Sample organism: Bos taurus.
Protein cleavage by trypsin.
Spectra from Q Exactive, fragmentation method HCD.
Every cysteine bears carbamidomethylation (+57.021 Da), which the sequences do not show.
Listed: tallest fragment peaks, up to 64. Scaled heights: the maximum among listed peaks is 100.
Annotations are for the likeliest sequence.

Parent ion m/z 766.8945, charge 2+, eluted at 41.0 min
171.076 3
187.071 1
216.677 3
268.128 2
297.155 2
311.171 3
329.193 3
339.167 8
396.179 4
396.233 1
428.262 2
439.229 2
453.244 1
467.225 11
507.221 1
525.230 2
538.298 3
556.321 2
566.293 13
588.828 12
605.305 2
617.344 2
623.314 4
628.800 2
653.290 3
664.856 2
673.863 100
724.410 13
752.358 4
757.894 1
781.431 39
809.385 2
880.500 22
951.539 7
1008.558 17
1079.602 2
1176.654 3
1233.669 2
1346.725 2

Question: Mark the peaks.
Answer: y3 (329.193), y4 (428.262), y6 (556.321), y8 (724.410), y9 (781.431), y10 (880.500), y11 (951.539), y12 (1008.558), y13 (1079.602), y14 (1176.654), y14++ (588.828), y15 (1233.669), y15++ (617.344), y16 (1346.725), y16++ (673.863), b2 (187.071), b6 (525.230), b8 (653.290), b9 (752.358), b10 (809.385), b6-H2O (507.221), prec-H2O++ (757.894), internal-P[Oxidation]G (171.076), internal-P[Oxidation]GP (268.128), internal-PAGA (297.155), internal-P[Oxidation]GPA (339.167), internal-PAGAVG (453.244), internal-P[Oxidation]GPAGA (467.225)

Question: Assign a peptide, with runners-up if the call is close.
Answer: GEP[Oxidation]GPAGAVGPAGAVGPR - probable

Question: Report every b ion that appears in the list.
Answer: b2, b6, b8, b9 and b10.

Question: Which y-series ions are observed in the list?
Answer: y3, y4, y6, y8, y9, y10, y11, y12, y13, y14, y15 and y16.